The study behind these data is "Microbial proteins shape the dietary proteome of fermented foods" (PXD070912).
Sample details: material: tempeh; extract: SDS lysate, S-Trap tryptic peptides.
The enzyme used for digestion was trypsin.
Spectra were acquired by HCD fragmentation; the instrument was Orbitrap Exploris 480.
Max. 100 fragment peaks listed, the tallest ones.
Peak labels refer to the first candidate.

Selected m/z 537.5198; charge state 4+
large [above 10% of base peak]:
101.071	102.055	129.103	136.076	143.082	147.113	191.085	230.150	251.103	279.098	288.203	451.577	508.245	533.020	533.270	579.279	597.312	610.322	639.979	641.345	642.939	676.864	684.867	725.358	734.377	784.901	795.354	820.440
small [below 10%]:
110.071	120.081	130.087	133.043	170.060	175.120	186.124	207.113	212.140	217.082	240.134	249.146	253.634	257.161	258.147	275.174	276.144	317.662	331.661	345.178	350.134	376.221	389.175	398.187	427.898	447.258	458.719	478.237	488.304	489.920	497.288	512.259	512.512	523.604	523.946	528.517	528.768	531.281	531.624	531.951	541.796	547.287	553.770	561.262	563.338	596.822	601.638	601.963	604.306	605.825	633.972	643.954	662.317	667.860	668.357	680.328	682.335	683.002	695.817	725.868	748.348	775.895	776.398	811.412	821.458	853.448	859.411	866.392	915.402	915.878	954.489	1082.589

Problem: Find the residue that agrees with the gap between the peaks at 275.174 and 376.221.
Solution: The gap is 101.047, which matches threonine (T), residue mass 101.048.

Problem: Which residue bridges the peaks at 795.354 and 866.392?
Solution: That is a gap of 71.038, so it matches alanine (A) (residue mass 71.037).

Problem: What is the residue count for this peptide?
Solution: A total of 19 residues.

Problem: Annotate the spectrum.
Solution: y1 (147.11) | y2 (275.17) | y3 (376.22) | y4 (447.26) | y5 (610.32) | y7 (853.45) | y8 (954.49) | y9 (1082.59) | y9^2 (541.80) | y10^2 (605.83) | y11^2 (641.35) | y11^3 (427.90) | y12^2 (676.86) | y12^3 (451.58) | y13^2 (734.38) | y13^3 (489.92) | y14^2 (784.90) | y14^3 (523.60) | y15^3 (547.29) | y16^3 (601.64) | y17^3 (639.98) | y18^4 (512.26) | b2 (230.15) | b3 (345.18) | b4 (508.25) | b5 (579.28) | b6 (680.33) | b7 (795.35) | b8 (866.39) | y1-H2O (129.10) | y1-NH3 (130.09) | y2-H2O (257.16) | y2-NH3 (258.15) | y10-H2O^2 (596.82) | y10-NH3^2 (597.31) | y12-H2O^2 (667.86) | y12-NH3^2 (668.36) | y13-NH3^2 (725.87) | y14-H2O^2 (775.90) | y15-H2O^2 (811.41) | b2-H2O (212.14) | b5-H2O (561.26) | b6-H2O (662.32) | b6-H2O^2 (331.66) | b7-H2O^2 (389.18) | parent-H2O^4 (533.02) | parent-NH3^4 (533.27) | AA internal (143.08) | TD internal (217.08) | DY-CO internal (251.10) | DY internal (279.10) | DYA internal (350.13) | imm Q (101.07) | imm Y (136.08) | y18^4+i (512.51) | y14-H2O^2+i (776.40)

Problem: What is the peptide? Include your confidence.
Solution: TKDYATDAAQKTKDYATQK
Probability correct: 0.99